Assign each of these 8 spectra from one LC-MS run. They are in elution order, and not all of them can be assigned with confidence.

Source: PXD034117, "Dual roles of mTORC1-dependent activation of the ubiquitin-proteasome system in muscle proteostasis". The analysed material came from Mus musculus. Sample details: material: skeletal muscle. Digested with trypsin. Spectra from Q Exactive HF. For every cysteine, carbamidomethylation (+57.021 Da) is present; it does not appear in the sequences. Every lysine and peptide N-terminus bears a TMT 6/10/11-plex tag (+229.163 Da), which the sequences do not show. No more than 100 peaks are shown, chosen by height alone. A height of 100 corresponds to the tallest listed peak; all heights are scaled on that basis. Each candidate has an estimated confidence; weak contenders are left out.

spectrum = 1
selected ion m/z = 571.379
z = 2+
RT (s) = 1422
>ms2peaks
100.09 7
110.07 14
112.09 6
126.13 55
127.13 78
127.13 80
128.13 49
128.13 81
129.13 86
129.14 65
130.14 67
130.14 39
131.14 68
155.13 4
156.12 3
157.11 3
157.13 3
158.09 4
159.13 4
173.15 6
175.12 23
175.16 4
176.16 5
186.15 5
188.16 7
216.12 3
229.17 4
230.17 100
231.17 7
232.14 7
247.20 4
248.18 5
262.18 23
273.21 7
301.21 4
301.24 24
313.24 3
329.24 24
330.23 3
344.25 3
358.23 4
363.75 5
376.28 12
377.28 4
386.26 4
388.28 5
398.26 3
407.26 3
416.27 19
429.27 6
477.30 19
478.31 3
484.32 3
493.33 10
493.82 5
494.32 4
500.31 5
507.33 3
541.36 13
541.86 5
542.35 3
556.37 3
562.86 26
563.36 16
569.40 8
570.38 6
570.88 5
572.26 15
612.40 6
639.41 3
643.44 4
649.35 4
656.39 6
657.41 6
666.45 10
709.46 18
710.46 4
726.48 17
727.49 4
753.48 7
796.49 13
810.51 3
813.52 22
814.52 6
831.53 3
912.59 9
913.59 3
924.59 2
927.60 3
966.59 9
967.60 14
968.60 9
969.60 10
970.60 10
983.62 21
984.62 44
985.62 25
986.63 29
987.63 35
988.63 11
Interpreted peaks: -
Best hit: no reliable match

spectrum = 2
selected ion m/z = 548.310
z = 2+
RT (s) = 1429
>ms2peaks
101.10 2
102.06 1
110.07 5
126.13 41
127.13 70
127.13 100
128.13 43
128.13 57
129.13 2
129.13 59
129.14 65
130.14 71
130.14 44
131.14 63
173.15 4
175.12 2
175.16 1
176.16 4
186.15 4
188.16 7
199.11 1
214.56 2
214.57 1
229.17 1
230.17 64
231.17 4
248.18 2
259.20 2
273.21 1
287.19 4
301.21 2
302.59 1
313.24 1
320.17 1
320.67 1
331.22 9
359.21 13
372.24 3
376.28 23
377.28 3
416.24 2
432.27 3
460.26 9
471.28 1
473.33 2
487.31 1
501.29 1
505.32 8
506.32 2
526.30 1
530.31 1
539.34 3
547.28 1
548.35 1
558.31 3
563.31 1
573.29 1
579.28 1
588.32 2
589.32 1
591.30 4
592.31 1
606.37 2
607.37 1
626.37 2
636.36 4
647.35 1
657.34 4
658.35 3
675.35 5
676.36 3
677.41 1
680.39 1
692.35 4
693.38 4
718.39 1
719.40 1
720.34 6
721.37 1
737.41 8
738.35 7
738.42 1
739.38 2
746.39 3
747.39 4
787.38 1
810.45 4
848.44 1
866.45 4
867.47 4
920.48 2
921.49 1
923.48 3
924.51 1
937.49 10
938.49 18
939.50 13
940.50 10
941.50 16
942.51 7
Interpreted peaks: -
Best hit: not identified
A peptide near this m/z would explain some peaks: AAESSAM(ox)AATEK, charge 3, m/z 547.62; its peaks: b2 372.24, y1 376.28, b3 501.29, y2 505.32, b4 588.32, y3 606.37, b5 675.35, y4 677.41, b6 746.39

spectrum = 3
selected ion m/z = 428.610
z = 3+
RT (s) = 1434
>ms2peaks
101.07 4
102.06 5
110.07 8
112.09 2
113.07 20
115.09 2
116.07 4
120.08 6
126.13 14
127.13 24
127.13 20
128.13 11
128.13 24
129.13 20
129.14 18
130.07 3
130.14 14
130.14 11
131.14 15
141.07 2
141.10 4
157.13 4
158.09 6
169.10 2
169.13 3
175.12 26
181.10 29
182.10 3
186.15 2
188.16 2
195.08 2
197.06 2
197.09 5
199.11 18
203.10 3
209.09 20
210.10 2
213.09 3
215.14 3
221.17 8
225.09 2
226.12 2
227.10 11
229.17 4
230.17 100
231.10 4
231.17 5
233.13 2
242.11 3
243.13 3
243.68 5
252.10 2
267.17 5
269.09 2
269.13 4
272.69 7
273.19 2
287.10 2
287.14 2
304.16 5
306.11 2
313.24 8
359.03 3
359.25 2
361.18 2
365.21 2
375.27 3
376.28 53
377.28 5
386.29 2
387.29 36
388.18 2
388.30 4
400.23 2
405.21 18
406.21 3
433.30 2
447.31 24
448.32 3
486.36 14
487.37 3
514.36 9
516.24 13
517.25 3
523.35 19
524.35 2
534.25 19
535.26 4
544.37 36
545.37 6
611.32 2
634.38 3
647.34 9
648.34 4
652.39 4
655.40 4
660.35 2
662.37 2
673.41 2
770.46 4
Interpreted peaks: -
Best hit: none found

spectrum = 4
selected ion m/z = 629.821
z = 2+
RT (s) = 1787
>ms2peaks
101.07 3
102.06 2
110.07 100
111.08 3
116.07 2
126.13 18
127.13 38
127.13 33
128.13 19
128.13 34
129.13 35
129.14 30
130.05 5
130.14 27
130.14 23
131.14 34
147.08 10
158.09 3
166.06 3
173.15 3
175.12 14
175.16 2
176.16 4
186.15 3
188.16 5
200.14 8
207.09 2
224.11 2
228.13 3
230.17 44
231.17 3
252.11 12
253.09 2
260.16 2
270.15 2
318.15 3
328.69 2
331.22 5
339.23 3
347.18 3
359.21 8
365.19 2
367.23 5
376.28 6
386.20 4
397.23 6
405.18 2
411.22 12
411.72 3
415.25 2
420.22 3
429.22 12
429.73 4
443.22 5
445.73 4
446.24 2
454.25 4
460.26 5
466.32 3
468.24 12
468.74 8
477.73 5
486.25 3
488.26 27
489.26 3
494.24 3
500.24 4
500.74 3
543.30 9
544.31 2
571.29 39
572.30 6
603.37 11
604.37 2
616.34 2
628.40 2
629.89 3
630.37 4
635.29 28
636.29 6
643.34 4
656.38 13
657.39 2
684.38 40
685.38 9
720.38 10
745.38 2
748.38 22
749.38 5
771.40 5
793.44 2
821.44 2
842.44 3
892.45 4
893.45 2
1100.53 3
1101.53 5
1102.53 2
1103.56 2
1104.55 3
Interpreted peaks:
- 147.08: y1
- 260.16: y2
- 359.21: b1
- 488.26: b2
- 635.29: b3
- 748.38: b4
- 443.22: b5²⁺
- 500.24: b6²⁺
- 494.24: y4-NH3
- 571.29: b3-CH4SO
- 684.38: b4-CH4SO
- 821.44: b5-CH4SO
- 331.22: a1
- 460.26: a2
- 720.38: a4
- 365.19: internal IHN
- 101.07: immonium Q
- 102.06: immonium E
- 110.07: immonium H
- 230.17: whole tag
- 126.13: reporter ion
- 127.13: reporter ion
- 127.13: reporter ion
- 128.13: reporter ion
- 128.13: reporter ion
- 129.13: reporter ion
- 129.14: reporter ion
- 130.14: reporter ion
- 130.14: reporter ion
- 131.14: reporter ion
- 111.08: immonium H 13C
- 231.17: whole tag 13C
- 489.26: b2 13C
- 572.30: b3-CH4SO 13C
- 636.29: b3 13C
- 685.38: b4-CH4SO 13C
- 749.38: b4 13C
Best hit: EEM(ox)IHNLQ (prob. 0.80)
Apparently also in the isolation window: HFEQAIER, charge 2, m/z 629.84; its peaks: y1 175.12, y5 616.34, b3 643.34, y6 745.38, b4 771.40, b5 842.44, y7 892.45

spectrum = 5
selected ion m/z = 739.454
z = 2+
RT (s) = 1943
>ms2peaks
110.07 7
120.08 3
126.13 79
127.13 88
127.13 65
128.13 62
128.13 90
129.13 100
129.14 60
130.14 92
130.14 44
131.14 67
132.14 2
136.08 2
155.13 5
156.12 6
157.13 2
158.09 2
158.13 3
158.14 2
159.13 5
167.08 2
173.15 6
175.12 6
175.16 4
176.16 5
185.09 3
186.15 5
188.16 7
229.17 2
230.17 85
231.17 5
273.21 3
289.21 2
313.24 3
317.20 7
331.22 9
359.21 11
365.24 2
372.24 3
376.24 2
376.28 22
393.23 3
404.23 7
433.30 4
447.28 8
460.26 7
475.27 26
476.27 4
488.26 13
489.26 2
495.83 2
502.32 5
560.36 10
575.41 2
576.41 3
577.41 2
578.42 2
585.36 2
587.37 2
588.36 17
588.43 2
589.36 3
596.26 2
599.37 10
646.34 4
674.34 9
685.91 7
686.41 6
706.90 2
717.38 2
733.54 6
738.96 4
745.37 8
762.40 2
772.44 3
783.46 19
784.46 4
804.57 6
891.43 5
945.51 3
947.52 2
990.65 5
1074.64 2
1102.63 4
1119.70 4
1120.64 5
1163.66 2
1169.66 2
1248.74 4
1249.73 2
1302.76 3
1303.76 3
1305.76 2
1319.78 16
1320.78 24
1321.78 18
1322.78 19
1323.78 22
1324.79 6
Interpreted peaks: -
Best hit: unassigned

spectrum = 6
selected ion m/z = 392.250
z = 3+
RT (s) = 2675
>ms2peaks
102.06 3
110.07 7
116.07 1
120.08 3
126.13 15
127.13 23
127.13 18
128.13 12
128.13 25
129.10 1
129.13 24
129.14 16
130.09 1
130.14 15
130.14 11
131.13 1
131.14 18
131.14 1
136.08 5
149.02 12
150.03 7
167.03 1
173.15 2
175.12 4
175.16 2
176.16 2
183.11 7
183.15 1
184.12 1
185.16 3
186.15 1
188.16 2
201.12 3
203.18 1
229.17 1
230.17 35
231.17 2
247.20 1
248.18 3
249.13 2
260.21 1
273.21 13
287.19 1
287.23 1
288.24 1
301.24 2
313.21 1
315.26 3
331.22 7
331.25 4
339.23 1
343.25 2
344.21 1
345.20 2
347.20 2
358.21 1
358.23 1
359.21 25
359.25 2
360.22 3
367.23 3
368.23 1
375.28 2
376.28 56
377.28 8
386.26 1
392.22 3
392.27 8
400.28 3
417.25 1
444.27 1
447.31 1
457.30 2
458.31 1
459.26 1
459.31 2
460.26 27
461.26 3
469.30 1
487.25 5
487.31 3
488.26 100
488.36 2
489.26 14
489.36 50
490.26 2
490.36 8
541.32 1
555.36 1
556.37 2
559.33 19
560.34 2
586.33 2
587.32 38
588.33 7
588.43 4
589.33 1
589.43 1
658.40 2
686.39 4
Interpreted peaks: -
Best hit: unidentified

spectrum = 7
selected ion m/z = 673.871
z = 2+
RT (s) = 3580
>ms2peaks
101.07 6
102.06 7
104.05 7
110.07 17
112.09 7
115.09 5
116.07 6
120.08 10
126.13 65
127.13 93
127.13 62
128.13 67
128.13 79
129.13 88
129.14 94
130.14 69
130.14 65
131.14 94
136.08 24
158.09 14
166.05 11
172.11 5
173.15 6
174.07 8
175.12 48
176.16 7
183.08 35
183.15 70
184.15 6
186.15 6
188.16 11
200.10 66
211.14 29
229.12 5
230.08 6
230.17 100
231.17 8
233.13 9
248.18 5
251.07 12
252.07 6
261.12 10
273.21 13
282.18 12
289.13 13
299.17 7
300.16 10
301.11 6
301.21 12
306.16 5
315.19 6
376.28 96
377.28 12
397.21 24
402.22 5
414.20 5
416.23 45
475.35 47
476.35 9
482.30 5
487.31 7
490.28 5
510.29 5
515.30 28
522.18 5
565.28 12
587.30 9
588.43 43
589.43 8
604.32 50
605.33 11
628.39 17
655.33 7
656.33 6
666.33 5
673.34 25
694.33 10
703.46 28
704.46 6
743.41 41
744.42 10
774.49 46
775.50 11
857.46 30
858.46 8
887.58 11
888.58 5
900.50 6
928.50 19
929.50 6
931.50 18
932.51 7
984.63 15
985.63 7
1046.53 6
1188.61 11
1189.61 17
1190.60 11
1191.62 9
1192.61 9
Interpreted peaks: -
Best hit: no confident match

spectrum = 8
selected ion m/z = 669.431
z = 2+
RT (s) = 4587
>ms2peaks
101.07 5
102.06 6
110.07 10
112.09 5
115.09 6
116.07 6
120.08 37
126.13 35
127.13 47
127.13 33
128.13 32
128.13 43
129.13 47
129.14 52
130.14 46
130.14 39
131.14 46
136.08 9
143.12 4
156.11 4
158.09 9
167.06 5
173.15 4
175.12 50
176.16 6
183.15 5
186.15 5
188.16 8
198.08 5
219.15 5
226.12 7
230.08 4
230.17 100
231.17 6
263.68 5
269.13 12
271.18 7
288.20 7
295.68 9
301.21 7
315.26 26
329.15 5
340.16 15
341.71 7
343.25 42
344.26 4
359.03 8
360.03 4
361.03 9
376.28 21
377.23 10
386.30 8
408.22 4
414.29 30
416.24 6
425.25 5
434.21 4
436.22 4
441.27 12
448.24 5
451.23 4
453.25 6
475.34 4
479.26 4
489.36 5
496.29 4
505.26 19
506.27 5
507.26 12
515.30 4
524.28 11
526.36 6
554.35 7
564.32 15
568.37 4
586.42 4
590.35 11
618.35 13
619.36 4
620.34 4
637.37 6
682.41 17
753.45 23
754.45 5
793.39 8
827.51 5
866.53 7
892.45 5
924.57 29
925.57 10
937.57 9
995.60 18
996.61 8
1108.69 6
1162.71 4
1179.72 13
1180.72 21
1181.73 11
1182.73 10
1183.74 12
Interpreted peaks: -
Best hit: unassigned